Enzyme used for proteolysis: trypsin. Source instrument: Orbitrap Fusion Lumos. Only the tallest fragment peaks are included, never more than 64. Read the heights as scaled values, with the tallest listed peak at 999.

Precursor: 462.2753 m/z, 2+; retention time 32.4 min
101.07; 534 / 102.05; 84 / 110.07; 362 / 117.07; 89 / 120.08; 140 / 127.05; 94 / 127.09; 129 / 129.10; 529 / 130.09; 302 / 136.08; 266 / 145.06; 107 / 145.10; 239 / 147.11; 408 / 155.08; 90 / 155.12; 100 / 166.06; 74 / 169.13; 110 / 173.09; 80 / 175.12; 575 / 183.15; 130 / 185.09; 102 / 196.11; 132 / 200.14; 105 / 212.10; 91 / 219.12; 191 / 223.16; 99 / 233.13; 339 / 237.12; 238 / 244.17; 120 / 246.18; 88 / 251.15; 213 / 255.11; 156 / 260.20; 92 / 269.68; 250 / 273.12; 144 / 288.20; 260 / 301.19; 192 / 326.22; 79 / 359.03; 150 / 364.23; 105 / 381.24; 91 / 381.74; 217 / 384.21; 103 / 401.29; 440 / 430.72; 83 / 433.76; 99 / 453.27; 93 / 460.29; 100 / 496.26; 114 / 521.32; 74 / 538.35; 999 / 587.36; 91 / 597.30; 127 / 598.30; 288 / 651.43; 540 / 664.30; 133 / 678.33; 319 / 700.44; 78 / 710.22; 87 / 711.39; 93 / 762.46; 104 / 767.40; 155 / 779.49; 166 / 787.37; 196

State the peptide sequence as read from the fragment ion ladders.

In neutral form, the 2+ precursor at m/z 462.2753 has a mass of 922.536 Da.

In the y series, reading runs from the C-terminus and begins at water plus a proton (19.018):
y1 175.12: +156.10 = R
y2 288.20: +113.08 = L/I
y3 401.29: +113.09 = L/I
y4 538.35: +137.06 = H
y5 651.43: +113.08 = L/I
y6 779.49: +128.06 = Q
Gap between the last y ion and the whole peptide (MH+): 144.05 = a mass that would fit G + S

b ladder from the N-terminus, baseline proton = 1.007:
b2 145.06: +144.05 = a mass that would fit G + S
b3 273.12: +128.06 = Q

Combined: <144.05>QLHLLR. These steps give only the mass of each gap. L is written for L/I.

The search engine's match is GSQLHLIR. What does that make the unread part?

The gap of 144.05 is GS, calculated 144.053.
Total: 922.535 Da calculated, 922.536 Da from the precursor.

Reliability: 99%
Fragment matches: [(175.12, "y1 +R"), (288.20, "y2 +I"), (401.29, "y3 +L"), (538.35, "y4 +H"), (269.68, "y4²⁺"), (651.43, "y5 +L"), (326.22, "y5²⁺"), (779.49, "y6 +Q"), (433.76, "y7²⁺ +S"), (145.06, "b2 +GS"), (273.12, "b3 +Q"), (521.32, "y4-NH3"), (762.46, "y6-NH3"), (381.74, "y6-NH3²⁺"), (127.05, "b2-H2O"), (255.11, "b3-H2O"), (117.07, "a2"), (453.27, "p-H2O²⁺"), (364.23, "internal LHL"), (101.07, "imm(Q)"), (110.07, "imm(H)")]